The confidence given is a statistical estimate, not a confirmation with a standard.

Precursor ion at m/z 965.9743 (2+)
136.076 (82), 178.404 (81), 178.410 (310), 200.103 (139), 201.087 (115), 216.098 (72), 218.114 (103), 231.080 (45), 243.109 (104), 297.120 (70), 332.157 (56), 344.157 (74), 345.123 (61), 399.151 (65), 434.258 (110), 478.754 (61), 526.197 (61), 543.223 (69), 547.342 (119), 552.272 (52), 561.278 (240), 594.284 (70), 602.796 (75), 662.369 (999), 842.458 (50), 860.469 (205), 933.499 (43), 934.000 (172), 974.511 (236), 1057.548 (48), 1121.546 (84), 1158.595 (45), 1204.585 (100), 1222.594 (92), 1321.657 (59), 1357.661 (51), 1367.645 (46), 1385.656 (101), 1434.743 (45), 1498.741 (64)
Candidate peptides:
1. (+304.21)-ELDPTNM(+15.99)TYITNQA (very strong, 99%)
Cleavages seen: 11 of 13; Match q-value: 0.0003; Protein match: Stress-induced-phosphoprotein 1 (STIP1, P31948); Species: Homo sapiens; Precursor neutral mass: 1929.934 Da; Residues whose order the peaks leave open: P4-T5, Q13-A14
Annotation: 218.114 y2; 332.157 y3; 434.258 b1; 547.342 b2; 662.369 b3; 860.469 b5; 974.511 b6; 1121.546 b7; 1222.594 b8; 1385.656 b9; 1498.741 b10; 200.103 y2-H2O; 201.087 y2-NH3; 842.458 b5-H2O; 1057.548 b7-CH4SO; 1158.595 b8-CH4SO; 1204.585 b8-H2O; 1321.657 b9-CH4SO; 1367.645 b9-H2O; 1434.743 b10-CH4SO; 1357.661 a9; 216.098 internal TN; 243.109 internal NQ; 344.157 internal TNQ; 526.197 internal NM(+15.99)TY; 136.076 imm(Y)

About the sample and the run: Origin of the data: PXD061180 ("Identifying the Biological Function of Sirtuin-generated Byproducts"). The sample was taken from Homo sapiens. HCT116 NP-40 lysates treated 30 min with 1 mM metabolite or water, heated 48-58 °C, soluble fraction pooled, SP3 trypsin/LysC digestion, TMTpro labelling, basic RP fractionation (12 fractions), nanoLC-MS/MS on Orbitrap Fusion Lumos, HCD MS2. Recorded for this sample: strain: HCT116; material: cell lysate; extract: soluble fraction after 48-58 °C heat gradient; multiplexed treatments: water control, O-acetyl-ADP-ribose, ADP-ribose, nicotinamide, NAD, AMP (1 mM each). Proteins were proteolysed with trypsin. The measurements used Orbitrap Fusion Lumos as the mass spectrometer and HCD for fragmentation.